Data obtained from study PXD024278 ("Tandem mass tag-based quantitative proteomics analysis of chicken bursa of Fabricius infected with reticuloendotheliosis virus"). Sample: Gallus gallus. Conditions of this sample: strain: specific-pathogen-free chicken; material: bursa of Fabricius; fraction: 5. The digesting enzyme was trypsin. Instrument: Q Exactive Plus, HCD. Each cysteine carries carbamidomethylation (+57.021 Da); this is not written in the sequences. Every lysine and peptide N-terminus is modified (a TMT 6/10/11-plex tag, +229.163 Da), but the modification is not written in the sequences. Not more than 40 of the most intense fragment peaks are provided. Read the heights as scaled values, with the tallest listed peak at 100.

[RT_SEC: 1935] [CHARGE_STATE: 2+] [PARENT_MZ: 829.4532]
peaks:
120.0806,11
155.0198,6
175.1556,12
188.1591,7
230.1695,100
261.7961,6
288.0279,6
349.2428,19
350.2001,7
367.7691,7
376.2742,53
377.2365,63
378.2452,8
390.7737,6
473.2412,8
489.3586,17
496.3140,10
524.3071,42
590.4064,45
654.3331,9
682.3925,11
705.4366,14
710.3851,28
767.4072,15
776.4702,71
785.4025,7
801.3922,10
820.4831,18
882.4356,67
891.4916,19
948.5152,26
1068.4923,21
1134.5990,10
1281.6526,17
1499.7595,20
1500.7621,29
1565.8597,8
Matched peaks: 120.0806: immonium F, 230.1695: intact tag, 349.2428: a(1), 376.2742: y(1), 377.2365: b(1), 489.3586: y(2), 496.3140: a(2), 524.3071: b(2), 590.4064: y(3), 682.3925: a(3), 705.4366: y(4), 710.3851: b(3), 767.4072: b(4), 776.4702: y(5), 882.4356: b(5), 891.4916: y(6), 948.5152: y(7), 1068.4923: b(7), 1134.5990: y(8), 1281.6526: y(9)
Match: FFWGN[Deamidated]ADTLK (99%)
PTMs: deamidation on N5; Chemical formula: C74[13C]8H118N14[15N]2O20; Calculated mass: 1656.8917 Da; Precursor error: +0.1 ppm; Share of listed intensity explained: 79%; Backbone bonds with an ion: 9 of 9; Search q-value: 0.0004; Precursor neutral mass: 1656.892 Da; Order not shown by the fragments: none